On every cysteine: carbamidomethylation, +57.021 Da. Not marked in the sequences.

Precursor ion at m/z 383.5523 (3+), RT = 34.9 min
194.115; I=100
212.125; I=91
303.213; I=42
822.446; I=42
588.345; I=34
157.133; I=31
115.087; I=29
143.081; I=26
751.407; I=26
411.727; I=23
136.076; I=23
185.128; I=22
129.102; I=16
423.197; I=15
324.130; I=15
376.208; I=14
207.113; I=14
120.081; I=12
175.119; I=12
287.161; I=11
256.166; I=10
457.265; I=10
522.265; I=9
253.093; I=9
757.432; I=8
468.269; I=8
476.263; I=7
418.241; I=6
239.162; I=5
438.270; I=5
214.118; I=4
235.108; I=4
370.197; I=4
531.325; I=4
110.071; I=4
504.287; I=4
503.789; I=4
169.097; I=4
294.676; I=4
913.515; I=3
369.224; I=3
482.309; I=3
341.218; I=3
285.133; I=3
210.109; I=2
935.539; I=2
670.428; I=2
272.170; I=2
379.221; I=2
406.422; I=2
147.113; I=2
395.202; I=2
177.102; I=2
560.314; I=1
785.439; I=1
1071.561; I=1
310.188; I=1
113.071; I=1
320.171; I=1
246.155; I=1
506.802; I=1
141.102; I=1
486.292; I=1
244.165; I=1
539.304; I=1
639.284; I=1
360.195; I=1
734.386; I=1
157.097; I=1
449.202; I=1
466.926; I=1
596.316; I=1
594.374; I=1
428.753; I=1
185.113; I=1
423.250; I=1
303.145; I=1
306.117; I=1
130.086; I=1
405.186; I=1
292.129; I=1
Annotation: y1 at 175.119, y2 at 303.213, y3 at 418.241, y4 at 531.325, y5 at 588.345, y5^2+ at 294.676, y6 at 751.407, y6^2+ at 376.208, y7 at 822.446, y7^2+ at 411.727, y8^2+ at 468.269, y9^2+ at 503.789, y10^2+ at 539.304, b2 at 143.081, b3 at 214.118, y6-NH3 at 734.386, a2 at 115.087, internal AAI at 256.166, internal AYG at 292.129, internal YGLD at 449.202, immonium Y at 136.076, y9^2+ isotope at 504.287
Suggested sequence: AAAIAYGLDKR
Conf.: 0.99
PTMs: none
Chemical formula: C51H85N15O15
Precursor mass error: +0.1 ppm
Matched intensity: 41%
Bond coverage: 10 of 10
Measured neutral mass: 1147.635 Da

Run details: Species: Homo sapiens. The data were collected using HCD fragmentation.